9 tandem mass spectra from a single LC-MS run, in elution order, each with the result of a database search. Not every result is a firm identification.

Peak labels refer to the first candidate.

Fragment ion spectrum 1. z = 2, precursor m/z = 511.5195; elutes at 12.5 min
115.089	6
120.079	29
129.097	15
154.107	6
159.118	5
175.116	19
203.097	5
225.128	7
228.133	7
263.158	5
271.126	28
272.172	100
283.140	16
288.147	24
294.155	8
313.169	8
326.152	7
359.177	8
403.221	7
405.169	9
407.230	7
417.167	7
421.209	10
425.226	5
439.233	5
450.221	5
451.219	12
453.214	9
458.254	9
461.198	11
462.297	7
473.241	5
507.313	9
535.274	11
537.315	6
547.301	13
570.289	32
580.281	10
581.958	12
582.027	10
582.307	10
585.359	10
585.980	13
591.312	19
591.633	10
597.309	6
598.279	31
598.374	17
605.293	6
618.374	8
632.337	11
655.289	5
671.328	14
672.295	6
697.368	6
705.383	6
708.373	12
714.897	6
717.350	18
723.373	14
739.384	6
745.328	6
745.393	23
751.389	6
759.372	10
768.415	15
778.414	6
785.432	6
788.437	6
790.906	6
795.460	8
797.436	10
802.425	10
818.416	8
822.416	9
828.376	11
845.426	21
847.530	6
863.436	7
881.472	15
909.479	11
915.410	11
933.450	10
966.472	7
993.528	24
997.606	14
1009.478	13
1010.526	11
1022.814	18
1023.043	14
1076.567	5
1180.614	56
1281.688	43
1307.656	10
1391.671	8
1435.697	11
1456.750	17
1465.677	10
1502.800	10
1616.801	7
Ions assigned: none
Candidate: unassigned

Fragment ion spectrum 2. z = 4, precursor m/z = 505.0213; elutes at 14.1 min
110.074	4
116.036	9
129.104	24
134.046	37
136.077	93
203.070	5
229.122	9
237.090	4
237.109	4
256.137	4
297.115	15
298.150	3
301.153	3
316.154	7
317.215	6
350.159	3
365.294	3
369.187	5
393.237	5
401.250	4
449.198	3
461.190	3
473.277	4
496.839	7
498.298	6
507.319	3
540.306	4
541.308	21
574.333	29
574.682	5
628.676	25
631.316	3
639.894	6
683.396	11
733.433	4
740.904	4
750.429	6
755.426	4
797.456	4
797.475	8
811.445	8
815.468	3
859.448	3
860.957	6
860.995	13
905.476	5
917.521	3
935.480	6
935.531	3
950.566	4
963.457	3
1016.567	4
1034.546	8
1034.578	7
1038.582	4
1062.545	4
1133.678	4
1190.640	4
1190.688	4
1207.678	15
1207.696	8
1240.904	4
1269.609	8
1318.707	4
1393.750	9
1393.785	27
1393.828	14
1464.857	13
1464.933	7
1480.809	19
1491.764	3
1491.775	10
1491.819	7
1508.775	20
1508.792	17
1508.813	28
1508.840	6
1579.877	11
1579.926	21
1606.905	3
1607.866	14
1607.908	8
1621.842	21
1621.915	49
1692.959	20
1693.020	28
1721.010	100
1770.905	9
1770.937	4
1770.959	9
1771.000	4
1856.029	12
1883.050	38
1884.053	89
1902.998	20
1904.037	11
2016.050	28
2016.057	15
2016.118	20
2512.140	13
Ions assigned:
  1721.010 b15
  136.077 immonium Y
  1884.053 b16
  1621.915 b14
  134.046 y1
  574.333 b15^3+
  628.676 b16^3+
  541.308 b9^2+
  297.115 y2
  860.995 b15^2+
  1904.037 y16
  116.036 y1-H2O
  229.122 b2
  811.445 b14^2+
  316.154 b3
  498.298 b13^3+
  203.070 internal DS
  1770.937 y15-H2O
  256.137 internal PTG
  298.150 b3-H2O
  507.319 internal PRRP
Candidate: IDSVKVWPRRPTGEVYD (98%)

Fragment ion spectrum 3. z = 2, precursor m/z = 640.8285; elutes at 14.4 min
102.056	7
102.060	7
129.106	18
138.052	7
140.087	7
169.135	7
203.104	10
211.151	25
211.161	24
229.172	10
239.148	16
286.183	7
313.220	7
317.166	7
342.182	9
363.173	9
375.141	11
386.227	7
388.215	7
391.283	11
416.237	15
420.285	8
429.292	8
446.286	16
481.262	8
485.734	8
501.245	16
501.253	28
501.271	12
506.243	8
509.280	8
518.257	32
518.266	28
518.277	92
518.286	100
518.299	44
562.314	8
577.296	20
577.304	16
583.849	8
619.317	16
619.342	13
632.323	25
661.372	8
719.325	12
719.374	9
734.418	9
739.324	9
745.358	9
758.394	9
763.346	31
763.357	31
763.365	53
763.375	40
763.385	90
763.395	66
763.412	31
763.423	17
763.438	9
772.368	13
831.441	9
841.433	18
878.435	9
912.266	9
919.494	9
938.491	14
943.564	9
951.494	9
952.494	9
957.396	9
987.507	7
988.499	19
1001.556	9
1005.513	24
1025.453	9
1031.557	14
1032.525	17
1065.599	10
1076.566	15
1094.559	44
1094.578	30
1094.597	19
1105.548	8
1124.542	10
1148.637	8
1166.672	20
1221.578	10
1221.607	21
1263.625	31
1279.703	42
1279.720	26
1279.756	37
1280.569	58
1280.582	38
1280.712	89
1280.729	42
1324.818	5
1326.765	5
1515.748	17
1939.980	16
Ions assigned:
  518.277 b4
  763.375 y6
  632.323 precursor-NH3^2+
  1005.513 b8
  988.499 b8-NH3
  619.317 b5
  239.148 b2-NH3
  501.245 b4-NH3
  1076.566 b9
  1124.542 y9
  1025.453 y8
  878.435 y7
  758.394 b6-NH3
  745.358 y6-H2O
  506.243 y4
  388.215 b6^2+
  386.227 b3-NH3
  987.507 b8-H2O
  102.056 immonium E
Candidate: RVFDTRTEAW (98%)

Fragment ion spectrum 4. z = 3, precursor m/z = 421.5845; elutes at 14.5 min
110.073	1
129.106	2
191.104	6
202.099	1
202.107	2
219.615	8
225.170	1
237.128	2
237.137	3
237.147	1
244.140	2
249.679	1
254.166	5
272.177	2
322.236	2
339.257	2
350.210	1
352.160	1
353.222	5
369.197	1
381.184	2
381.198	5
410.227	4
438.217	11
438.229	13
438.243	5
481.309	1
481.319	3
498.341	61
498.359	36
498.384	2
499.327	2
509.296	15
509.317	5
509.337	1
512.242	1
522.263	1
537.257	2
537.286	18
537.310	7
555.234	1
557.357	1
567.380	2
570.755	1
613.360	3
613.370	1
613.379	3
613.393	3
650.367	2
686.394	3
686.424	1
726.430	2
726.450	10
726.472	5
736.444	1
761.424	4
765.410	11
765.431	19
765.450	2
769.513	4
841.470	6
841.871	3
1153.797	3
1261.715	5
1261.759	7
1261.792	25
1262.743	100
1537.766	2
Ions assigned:
  1262.743 precursor
  498.341 y4
  537.286 b5
  509.296 a5
  765.410 b7
  438.217 b4
  726.450 y6
  219.615 b4^2+
  191.104 b3^2+
  381.198 b3
  410.227 a4
  381.184 internal SHGV
  650.367 b6
  244.140 b2
  481.309 y4-NH3
  110.073 immonium H
  613.370 y5
  249.679 y4^2+
Candidate: RSHGVLDPRLL (95%)

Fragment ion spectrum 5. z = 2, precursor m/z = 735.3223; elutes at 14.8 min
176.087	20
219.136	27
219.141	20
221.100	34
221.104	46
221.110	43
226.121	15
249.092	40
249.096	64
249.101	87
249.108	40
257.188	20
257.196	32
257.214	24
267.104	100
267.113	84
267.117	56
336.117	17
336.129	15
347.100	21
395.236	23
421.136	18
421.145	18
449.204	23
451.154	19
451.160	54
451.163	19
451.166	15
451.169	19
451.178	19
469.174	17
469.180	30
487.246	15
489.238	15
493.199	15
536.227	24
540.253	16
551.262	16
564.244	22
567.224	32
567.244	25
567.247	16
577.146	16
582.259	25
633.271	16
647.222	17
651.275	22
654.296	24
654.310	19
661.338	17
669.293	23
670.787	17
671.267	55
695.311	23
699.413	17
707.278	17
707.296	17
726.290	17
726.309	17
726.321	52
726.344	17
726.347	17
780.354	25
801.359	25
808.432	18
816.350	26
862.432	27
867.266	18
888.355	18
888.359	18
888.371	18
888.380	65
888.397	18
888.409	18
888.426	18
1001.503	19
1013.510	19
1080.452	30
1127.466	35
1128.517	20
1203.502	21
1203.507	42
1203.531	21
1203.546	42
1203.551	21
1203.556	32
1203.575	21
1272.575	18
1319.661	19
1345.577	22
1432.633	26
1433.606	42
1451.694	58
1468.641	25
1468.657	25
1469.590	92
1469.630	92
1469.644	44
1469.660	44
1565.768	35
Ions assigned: none
Candidate: not identified

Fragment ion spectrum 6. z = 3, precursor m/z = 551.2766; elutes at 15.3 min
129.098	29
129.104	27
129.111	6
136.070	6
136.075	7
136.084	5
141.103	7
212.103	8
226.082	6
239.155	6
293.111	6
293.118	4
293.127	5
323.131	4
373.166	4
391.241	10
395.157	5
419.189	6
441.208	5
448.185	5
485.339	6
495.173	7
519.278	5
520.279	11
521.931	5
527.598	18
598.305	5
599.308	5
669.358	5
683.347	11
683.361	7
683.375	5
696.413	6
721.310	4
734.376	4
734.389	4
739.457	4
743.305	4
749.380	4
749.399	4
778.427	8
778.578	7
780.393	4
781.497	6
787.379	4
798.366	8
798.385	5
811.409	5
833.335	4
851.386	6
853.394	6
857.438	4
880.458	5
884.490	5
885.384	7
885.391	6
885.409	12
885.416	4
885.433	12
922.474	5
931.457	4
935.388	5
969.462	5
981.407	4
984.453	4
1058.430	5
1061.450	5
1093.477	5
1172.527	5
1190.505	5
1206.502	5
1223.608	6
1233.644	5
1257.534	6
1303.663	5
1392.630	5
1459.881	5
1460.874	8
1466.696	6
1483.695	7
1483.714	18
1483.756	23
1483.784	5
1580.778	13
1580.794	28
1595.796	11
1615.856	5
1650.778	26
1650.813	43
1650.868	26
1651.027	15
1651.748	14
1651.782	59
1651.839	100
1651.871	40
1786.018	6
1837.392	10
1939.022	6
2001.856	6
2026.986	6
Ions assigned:
  527.598 y13^3+
  1483.714 y12
  1580.778 y13
  885.409 y7
  683.347 y5
  520.279 y4
  391.241 y3
  798.366 y6
  136.075 immonium Y
  141.103 a2
  1466.696 y12-NH3
  1223.608 y10-H2O
  1392.630 b12
  969.462 b9
  984.453 y8
  749.399 b7-H2O
Candidate: APNQEKVSDYEMKL (90%)

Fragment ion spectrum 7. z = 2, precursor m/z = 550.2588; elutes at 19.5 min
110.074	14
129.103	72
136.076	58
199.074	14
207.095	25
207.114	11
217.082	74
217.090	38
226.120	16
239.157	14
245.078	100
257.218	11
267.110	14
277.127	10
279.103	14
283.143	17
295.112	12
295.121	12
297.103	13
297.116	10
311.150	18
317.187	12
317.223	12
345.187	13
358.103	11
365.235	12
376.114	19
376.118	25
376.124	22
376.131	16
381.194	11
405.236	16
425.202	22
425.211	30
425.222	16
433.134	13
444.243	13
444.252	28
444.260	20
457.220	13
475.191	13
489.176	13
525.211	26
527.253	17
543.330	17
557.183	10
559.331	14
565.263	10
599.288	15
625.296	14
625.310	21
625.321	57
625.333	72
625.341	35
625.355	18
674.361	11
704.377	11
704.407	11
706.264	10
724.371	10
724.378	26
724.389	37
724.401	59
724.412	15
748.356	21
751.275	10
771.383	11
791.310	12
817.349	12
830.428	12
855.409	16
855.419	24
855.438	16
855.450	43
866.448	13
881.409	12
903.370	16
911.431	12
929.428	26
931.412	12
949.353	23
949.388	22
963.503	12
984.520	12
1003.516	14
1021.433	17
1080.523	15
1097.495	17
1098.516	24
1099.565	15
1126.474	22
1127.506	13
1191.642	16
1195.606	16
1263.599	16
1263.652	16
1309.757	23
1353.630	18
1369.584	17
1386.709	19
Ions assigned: none
Candidate: not identified

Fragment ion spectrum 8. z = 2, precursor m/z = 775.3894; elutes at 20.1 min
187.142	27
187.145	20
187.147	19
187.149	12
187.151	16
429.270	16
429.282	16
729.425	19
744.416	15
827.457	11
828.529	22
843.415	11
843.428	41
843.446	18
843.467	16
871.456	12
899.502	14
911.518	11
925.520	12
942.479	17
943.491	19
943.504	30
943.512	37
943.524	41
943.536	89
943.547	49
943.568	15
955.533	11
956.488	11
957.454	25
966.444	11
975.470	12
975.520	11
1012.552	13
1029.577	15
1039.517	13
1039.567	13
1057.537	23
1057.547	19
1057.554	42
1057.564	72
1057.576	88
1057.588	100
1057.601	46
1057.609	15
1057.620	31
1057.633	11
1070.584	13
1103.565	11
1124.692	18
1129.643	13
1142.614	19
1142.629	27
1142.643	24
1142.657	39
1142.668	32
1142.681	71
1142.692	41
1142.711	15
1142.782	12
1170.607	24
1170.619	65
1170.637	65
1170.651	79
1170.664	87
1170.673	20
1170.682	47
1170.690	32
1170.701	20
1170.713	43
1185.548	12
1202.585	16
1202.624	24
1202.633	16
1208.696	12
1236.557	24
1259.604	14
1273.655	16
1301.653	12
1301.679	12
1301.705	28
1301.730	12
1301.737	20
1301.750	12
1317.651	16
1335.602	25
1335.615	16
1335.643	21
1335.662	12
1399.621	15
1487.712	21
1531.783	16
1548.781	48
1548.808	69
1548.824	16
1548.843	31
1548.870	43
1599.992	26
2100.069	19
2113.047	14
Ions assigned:
  1170.651 b11
  1057.564 b10
  943.524 b9
  1142.657 a11
  1236.557 y11
  187.145 a2
  1335.615 y12
  1029.577 a10
  1039.567 b10-H2O
  925.520 b9-H2O
  1301.679 b12
Candidate: TIVLRGSTDNLMDD (90%)

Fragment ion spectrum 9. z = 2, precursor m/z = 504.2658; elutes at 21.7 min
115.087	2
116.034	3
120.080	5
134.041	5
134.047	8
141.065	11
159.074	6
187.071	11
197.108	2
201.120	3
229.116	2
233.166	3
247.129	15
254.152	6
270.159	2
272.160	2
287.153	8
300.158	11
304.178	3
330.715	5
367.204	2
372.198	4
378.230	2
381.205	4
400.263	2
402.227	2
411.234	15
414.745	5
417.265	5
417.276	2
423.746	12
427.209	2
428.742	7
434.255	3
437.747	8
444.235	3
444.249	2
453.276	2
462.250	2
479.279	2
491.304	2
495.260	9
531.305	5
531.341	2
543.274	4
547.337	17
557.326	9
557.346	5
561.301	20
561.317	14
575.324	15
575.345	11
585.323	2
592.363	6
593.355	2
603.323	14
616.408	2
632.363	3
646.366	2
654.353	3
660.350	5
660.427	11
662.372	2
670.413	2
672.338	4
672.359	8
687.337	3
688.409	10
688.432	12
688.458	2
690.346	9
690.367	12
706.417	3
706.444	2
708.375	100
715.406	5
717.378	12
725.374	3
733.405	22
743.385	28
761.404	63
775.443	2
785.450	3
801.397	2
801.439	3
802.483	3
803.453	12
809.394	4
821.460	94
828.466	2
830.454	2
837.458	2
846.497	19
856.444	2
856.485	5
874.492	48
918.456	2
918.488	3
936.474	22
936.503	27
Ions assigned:
  708.375 y6
  821.460 y7
  761.404 b7
  874.492 b8
  743.385 b7-H2O
  936.474 y8
  733.405 a7
  561.301 y5
  846.497 a8
  411.234 y7^2+
  247.129 y2
  603.323 b5
  803.453 y7-H2O
  690.367 y6-H2O
  300.158 b3
  187.071 b2
  495.260 precursor-H2O^2+
  437.747 b8^2+
  134.047 y1
  428.742 b8-H2O^2+
  159.074 a2
  417.265 internal LFR
  120.080 immonium F
  660.350 b6
  856.485 b8-H2O
  372.198 b7-H2O^2+
  381.205 b7^2+
  116.034 y1-H2O
  632.363 a6
  304.178 internal FR
  462.250 internal FRGT
  229.116 y2-H2O
  272.160 a3
  918.456 y8-H2O
  585.323 b5-H2O
  402.227 y7-H2O^2+
Candidate: ADLFRGTLD (99%)

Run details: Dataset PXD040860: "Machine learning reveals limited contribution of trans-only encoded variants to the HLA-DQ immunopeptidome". The sample comes from Homo sapiens. HLA-DQ-bound peptides were purified with an HLA-DQ-specific antibody from 16 HLA-homozygous B lymphoblastoid cell lines covering 14 frequent HLA-DQ molecules. The data were used to train and evaluate a peptide presentation predictor and to test whether trans-only HLA-DQ alpha/beta variants contribute to the HLA-DQ immunopeptidome. Each cell line's eluate was fractionated by reversed-phase HPLC, and each fraction was run separately. The sample: run type: fraction series; strain: IHW09063; material: HLA-homozygous B lymphoblastoid cells; medium: RPMI with 15% fetal bovine serum and sodium pyruvate; extract: HLA-DQ-bound peptides (SPVL3 antibody affinity eluate); fraction: RP-HPLC fraction 20. No protease digestion was performed before the peptides were measured. Acquired on TripleTOF 5600.